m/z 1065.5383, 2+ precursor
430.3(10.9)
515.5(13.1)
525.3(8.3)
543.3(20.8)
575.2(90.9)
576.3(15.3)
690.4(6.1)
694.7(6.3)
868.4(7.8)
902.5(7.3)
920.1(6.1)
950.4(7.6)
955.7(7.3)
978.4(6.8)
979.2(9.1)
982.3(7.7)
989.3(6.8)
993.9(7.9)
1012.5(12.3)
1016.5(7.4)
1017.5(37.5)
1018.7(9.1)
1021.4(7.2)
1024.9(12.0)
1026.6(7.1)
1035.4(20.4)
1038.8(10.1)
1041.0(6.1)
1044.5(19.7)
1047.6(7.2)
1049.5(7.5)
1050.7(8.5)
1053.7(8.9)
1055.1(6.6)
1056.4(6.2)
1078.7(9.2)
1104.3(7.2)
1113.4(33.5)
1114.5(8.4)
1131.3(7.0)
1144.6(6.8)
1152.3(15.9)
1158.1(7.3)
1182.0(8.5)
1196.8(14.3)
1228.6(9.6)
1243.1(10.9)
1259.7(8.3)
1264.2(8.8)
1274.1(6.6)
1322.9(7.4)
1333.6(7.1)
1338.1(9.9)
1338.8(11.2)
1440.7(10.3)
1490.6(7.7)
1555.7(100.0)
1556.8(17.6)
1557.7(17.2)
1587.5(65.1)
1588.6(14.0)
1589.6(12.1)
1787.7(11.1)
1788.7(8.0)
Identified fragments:
ion	m/z
y_5	575.2
y_6	690.4
y_9	1113.4
y_10	1228.6
y_12	1490.6
y_13	1587.5
y_15	1787.7
b_2	430.3
b_3	543.3
b_6	902.5
b_7	1017.5
b_10	1440.7
b_11	1555.7
b_3-H2O	525.3
parent-H2O^2	1056.4
y_5 isotope	576.3
b_7 isotope	1018.7
y_9 isotope	1114.5
b_11 isotope	1556.8
y_13 isotope	1588.6
y_15 isotope	1788.7
Likeliest peptide: [TMT6plex]-ISIPYVDFFEDPSSER (prob. 0.99)
Molecular formula: C95[13C]4H145N20[15N]O31
Monoisotopic mass: 2129.0520 Da
Precursor mass error: +4.7 ppm
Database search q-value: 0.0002
Protein match: Sorting nexin-14 (Snx14, Q8BHY8)
Species: Mus musculus
Residues the ladder does not order: Y5-V6, F8-E10, P12-R16

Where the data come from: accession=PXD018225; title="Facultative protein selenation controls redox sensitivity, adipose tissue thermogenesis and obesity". The sample derives from Mus musculus. Digested with trypsin. Instrument = LTQ Orbitrap Velos; fragmentation = CID. Fragment masses are of low resolution, good to about 0.5 m/z.